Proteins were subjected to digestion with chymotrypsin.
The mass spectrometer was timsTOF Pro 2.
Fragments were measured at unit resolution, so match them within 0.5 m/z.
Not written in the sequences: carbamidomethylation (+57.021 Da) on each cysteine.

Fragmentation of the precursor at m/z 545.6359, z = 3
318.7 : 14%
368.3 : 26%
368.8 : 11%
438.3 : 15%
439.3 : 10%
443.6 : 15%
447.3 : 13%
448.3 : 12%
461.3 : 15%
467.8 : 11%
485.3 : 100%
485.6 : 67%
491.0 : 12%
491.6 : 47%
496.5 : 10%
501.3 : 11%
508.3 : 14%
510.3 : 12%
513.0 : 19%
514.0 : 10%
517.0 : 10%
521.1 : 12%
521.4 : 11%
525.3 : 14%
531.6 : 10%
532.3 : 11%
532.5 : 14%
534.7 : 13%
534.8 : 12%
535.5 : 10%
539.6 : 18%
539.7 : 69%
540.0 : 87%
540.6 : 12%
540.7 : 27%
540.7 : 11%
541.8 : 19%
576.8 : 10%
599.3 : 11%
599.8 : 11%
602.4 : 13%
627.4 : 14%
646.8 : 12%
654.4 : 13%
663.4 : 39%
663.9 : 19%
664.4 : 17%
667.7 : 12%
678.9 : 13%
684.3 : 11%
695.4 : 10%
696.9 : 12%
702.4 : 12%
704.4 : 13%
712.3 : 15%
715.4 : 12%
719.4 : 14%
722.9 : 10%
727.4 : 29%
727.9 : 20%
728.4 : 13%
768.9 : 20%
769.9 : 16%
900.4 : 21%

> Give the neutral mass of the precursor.
Evaluating 3 × (m/z − 1.00728) gives 1633.886 Da.

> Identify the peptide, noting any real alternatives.
VKRHLTGEFEKKY
Match probability: 99%
Other possibilities: n/a

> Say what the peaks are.
b6++ (368.3); y3 (438.3); b8++ (461.3); b12+++ (485.3); y8++ (501.3); b4 (521.4); b9++ (534.8); parent-H2O+++ (540.0); b10++ (599.3); b11++ (663.4); y11++ (704.4); b12++ (727.4); y7 (900.4)

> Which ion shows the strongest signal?
The ion at m/z 485.3 is b12+++, corresponding to the first 12 residues (VKRHLTGEFEKK), charge 3+.

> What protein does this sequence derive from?
GTP-binding nuclear protein Ran (RAN, P62826), residues 27 to 39.